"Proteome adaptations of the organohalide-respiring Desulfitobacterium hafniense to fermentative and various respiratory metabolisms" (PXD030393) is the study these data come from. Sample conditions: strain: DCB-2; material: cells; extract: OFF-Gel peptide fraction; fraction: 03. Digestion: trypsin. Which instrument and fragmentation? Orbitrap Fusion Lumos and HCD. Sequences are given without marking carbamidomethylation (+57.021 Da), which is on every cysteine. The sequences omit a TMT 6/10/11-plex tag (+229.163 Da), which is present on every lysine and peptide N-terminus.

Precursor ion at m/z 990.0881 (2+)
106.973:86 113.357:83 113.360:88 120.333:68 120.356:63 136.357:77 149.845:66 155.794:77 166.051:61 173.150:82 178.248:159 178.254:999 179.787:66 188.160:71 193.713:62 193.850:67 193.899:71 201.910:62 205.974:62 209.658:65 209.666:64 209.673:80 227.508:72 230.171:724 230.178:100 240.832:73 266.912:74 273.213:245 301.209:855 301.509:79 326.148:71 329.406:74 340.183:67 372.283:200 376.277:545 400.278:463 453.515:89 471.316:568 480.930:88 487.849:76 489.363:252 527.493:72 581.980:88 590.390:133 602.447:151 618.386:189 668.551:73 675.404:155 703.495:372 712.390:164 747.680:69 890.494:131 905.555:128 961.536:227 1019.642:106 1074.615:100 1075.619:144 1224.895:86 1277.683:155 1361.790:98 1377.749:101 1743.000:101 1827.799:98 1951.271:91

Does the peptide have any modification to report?
None.

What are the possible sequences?
1. AVAFGGTGAISDTLLK [confident, 99%]

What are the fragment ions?
- 230.171: whole tag
- 273.213: a1
- 301.209: b1
- 372.283: a2
- 376.277: y1
- 400.278: b2
- 471.316: b3
- 489.363: y2
- 590.390: a4
- 602.447: y3
- 618.386: b4
- 675.404: b5
- 703.495: y4
- 890.494: b8
- 905.555: y6
- 961.536: b9
- 1074.615: b10
- 1361.790: y12

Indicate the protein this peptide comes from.
Putative cell wall binding repeat 2-containing protein (Dhaf_4482, B8FWI5), residues 400 to 415.